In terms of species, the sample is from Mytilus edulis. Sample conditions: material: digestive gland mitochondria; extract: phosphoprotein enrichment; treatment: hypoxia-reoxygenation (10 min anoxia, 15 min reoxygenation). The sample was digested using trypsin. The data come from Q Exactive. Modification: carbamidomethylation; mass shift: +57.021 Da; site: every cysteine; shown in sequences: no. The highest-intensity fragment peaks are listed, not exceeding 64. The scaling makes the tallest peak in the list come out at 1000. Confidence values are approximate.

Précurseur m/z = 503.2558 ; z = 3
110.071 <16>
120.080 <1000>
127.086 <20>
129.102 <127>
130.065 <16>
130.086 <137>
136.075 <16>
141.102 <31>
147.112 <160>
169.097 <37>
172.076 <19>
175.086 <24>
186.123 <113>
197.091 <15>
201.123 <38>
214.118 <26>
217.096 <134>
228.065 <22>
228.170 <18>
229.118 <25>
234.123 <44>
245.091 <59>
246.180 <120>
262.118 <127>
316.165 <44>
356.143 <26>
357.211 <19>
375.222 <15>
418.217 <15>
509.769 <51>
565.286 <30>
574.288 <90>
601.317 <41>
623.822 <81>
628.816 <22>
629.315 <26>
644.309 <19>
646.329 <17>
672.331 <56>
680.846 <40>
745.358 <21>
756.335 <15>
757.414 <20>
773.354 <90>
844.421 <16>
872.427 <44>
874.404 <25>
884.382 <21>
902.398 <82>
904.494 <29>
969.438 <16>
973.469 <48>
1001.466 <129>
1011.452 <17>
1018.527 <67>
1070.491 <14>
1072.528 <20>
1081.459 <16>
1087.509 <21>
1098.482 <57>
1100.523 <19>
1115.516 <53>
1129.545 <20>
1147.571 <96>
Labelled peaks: {"F immonium": 120.080, "y(1)-H2O+": 129.102, "y(1)-NH3+": 130.086, "y(1)+": 147.112, "int(NV-CO)": 186.123, "int(VE-CO)": 201.123, "int(NV)": 214.118, "y(2)-H2O+": 228.170, "int(VE)": 229.118, "a(2)+": 234.123, "b(2)-NH3+": 245.091, "y(2)+": 246.180, "b(2)+": 262.118, "int(PEE)": 356.143, "y(3)-H2O+": 357.211, "y(3)+": 375.222, "int(NFR)": 418.217, "y(8)++": 509.769, "y(9)-H2O++": 565.286, "y(9)++": 574.288, "y(5)+": 601.317, "y(10)++": 623.822, "y(11)++": 680.846, "y(6)+": 757.414, "y(8)+": 1018.527, "b(9)-H2O+": 1115.516, "y(9)+": 1147.571}
Matches:
- FNVENFRPEEVK - firm, 99%
Mods: none; Theoretical neutral mass: 1506.7467 Da; Share of listed intensity explained: 68%; Bonds covered: 9 of 11; From protein: SHSP domain-containing protein (MEDL_36713, A0A8S3SYN5); Residues: 167-178; Measured neutral mass: 1506.746 Da; Residues whose order the peaks leave open: N5-F6, P8-E9